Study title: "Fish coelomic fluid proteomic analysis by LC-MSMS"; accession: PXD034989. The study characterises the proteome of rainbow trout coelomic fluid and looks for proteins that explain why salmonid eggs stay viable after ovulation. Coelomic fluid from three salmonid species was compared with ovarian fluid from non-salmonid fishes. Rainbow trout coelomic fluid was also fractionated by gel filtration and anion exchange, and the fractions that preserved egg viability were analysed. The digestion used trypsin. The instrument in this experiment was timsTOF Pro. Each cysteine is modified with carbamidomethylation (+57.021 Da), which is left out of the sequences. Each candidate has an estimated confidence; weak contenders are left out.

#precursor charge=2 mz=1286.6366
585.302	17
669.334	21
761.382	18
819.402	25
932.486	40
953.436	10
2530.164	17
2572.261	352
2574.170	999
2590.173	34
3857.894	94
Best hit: GLEWVAYIGTSSSPISYSQSVQGR (0.60)
Annotation: b5 = 585.302; y7 = 761.382; b7 = 819.402; b8 = 932.486; precursor = 2572.261